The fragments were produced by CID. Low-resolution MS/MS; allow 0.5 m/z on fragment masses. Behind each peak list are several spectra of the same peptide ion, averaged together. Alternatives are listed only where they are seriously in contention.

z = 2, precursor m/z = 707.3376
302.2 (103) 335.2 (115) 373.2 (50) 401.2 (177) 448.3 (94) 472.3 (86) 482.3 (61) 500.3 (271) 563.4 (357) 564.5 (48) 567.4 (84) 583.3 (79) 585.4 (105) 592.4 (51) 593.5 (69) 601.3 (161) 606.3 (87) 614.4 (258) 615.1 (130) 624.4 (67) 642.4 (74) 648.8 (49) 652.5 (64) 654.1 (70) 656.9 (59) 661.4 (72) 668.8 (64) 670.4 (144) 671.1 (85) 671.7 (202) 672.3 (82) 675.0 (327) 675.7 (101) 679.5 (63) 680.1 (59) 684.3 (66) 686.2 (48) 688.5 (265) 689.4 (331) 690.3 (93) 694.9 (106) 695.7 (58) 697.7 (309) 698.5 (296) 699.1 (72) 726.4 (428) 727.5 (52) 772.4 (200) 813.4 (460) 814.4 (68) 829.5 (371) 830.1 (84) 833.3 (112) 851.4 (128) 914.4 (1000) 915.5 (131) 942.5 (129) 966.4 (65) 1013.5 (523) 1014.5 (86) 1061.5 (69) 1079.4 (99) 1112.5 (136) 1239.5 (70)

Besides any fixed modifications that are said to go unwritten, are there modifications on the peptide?
Yes, the peptide bears carbamidomethylation on C11.

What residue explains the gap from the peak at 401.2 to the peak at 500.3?
Delta = 99.1; match: valine (V) (residue mass 99.1).

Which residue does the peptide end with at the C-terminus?
R = arginine.

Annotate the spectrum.
302.2 → b3
335.2 → y2
373.2 → a4
401.2 → b4
448.3 → y3
472.3 → a5
482.3 → b5-H2O
500.3 → b5
563.4 → y4
564.5 → y4 isotope
583.3 → b6-H2O
601.3 → b6
606.3 → y10++
670.4 → b7-H2O
688.5 → b7
726.4 → y5
727.5 → y5 isotope
813.4 → y6
814.4 → y6 isotope
851.4 → b8
914.4 → y7
915.5 → y7 isotope
966.4 → b9
1013.5 → y8
1014.5 → y8 isotope
1061.5 → b10-H2O
1112.5 → y9
1239.5 → b11

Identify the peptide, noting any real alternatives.
1. SDVVVTSYDIC(cam)R, 99%

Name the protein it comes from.
TATA-binding protein-associated factor mot1 (mot1, O43065), residues 1466 to 1477.

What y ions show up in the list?
y2, y3, y4, y5, y6, y7, y8, y9 and y10.

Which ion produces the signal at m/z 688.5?
The identity of the m/z 688.5 peak is b7: the first 7 residues (SDVVVTS), charge 1+.